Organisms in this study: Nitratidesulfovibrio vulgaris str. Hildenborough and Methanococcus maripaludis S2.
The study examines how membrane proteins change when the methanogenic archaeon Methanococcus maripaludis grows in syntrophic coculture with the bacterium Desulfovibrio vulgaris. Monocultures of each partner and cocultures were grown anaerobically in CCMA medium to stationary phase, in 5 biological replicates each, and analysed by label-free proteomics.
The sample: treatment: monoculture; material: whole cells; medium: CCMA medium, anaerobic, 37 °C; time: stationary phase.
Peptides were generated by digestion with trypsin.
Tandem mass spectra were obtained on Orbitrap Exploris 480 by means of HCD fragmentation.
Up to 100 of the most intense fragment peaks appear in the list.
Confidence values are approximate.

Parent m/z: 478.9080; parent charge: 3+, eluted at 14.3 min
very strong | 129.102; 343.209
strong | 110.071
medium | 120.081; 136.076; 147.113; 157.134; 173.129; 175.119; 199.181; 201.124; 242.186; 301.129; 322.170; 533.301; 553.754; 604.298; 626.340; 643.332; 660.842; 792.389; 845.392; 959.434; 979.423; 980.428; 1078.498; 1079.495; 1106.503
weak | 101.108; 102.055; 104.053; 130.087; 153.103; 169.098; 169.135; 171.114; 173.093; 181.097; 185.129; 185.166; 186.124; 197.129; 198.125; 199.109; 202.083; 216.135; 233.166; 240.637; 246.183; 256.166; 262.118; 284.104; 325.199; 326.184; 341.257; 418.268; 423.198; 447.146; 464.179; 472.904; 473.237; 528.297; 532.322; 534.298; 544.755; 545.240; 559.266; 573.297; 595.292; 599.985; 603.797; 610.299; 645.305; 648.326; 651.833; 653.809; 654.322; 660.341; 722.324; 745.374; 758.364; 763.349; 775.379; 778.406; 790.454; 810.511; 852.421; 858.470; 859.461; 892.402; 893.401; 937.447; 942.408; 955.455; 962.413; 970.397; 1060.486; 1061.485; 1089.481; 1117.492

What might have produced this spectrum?
KSIFNSDYHPAR (90%)

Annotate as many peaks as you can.
y1 (175.119); y3 (343.209); y4^2 (240.637); y5 (643.332); y5^2 (322.170); y6 (758.364); y7 (845.392); y7^2 (423.198); y8 (959.434); y9 (1106.503); y9^2 (553.754); y10^2 (610.299); y11^2 (653.809); b2 (216.135); b7 (792.389); b8 (955.455); b10^2 (595.292); y3-18 (325.199); y3-17 (326.184); y8-17 (942.408); y9-17 (1089.481); y9-18^2 (544.755); y9-17^2 (545.240); y11-17^2 (645.305); b2-18 (198.125); b2-17 (199.109); b5-17 (573.297); b6-17 (660.341); b8-18 (937.447); a1 (101.108); parent-18^3 (472.904); parent-17^3 (473.237); internal-PA (169.098); internal-SI-28 (173.129); internal-SI (201.124); internal-NS (202.083); internal-FN (262.118); internal-YH (301.129); internal-FNSD (464.179); H immonium (110.071); F immonium (120.081); Y immonium (136.076)
Further peaks fit a co-eluting peptide: ILKVSEDDDTAVK [z=3] - y1 (147.113); y2 (246.183); y4 (418.268); y6 (648.326); y7 (763.349); y9 (979.423); y10 (1078.498)